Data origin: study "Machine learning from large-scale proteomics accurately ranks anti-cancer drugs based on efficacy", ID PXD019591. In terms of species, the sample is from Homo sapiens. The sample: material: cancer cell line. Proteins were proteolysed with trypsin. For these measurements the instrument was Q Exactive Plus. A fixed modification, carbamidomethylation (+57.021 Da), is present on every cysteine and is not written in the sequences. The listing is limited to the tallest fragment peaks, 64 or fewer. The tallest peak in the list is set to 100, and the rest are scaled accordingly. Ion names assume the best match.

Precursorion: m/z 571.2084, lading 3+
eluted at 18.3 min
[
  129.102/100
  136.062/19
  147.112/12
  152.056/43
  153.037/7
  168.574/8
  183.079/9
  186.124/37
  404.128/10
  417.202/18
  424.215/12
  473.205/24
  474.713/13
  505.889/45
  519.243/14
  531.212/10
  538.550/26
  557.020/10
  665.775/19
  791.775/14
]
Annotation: y1 +K at 147.112, y4 +ENE at 519.243, y7++ +GEK at 417.202, y8++ +D at 474.713, b2 +GK at 186.124, y1-H2O at 129.102, p-H3PO4+++ at 538.550
First choice: GKS(+79.97)DS(+79.97)EDGEKENEK
How sure: 90%
Theoretical neutral mass: 1710.6023 Da; Mass error: +0.6 ppm; Backbone bonds with an ion: 5 of 13; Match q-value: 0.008; Source protein: AP-3 complex subunit beta-1 (AP3B1, O00203); Residues: 748-761; Measured neutral mass: 1710.603 Da; Order not shown by the fragments: G1-K2, S3-E6, G8-K10, E11-E13